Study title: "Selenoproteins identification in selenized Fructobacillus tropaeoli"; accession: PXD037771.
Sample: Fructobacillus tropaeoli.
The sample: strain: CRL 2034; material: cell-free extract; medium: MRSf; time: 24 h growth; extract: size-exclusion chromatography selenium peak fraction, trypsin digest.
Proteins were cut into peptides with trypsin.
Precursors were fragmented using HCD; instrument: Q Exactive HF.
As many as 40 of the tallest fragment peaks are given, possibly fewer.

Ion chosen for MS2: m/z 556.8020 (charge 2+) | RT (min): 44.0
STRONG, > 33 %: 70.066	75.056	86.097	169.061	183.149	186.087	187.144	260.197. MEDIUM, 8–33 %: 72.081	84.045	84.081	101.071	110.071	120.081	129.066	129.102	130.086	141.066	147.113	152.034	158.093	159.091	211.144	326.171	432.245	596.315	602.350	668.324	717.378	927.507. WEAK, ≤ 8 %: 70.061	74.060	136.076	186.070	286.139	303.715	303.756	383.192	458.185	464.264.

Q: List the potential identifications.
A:
  GQPIDGLGDLK: firm, 99%

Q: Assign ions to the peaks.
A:
ion	m/z
imm. P	70.066
imm. Q-NH3	84.045
imm. K-NH3	84.081
imm. L/I	86.097
imm. Q	101.071
y1-H2O	129.102
y1-NH3	130.086
y1	147.113
a2	158.093
b2-NH3	169.061
PI-CO internal	183.149
b2	186.087
PI internal	211.144
y2	260.197
IDG internal	286.139
PID internal	326.171
PIDG internal	383.192
y4	432.245
y9++	464.264
y6	602.350
y7	717.378
y9	927.507

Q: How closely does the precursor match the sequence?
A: The computed m/z is 556.8009; the error is therefore +1.9 ppm.